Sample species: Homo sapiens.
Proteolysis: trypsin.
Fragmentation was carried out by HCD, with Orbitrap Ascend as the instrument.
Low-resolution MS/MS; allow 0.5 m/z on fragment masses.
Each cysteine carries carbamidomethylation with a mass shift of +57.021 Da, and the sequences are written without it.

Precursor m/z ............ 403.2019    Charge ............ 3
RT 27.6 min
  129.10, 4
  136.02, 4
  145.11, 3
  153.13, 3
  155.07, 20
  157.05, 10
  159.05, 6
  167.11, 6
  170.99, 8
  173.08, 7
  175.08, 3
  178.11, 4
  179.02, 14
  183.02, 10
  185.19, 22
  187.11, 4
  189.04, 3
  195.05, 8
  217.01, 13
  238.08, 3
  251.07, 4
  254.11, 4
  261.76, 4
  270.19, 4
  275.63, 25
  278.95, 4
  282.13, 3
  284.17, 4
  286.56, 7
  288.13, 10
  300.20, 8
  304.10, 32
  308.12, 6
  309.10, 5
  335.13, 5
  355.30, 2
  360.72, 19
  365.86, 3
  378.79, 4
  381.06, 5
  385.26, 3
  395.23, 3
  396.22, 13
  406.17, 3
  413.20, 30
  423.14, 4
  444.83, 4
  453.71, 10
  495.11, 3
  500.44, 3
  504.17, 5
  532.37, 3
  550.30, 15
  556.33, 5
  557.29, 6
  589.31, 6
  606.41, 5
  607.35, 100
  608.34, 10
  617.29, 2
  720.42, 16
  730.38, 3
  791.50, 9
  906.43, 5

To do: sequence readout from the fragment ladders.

With a charge of 3+, the precursor at m/z 403.2019 amounts to 1206.584 Da as a neutral molecule.

Series: y; read from: C-terminus; start: water plus a proton (19.018):
y? 185.19: +166.17 = an unassigned stretch
y? 300.20: +115.01 = D
y? 413.20: +113.00 = L/I
y? 550.30: +137.10 = H
y? 607.35: +57.05 = G
y? 720.42: +113.07 = L/I
y? 791.50: +71.08 = A
y? 906.43: +114.93 = D
Intact peptide (MH+) less the final y ion: 301.16 = a gap that may be D + W (this step gives no order)

Putting the steps together: [301.16]DALGHLD[166.17]. This is not a full sequence. I and L are not distinguished.

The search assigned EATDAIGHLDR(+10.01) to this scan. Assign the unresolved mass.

- EAT: calculated 301.127, observed 301.16
- R(+10.01): calculated 166.109, observed 166.17
The whole peptide comes to 1206.587 Da, against 1206.584 measured.

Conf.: 99%
Fragment ions: 185.19 y1; 300.20 y2; 413.20 y3; 550.30 y4; 275.63 y4++; 607.35 y5; 304.10 y5++; 720.42 y6; 360.72 y6++; 791.50 y7; 906.43 y8; 453.71 y8++; 167.11 y1-H2O; 282.13 y2-H2O; 395.23 y3-H2O; 532.37 y4-H2O; 589.31 y5-H2O; 183.02 b2-H2O; 284.17 b3-H2O; 173.08 a2; 396.22 y7++ or y3-NH3; 608.34 y5 iso1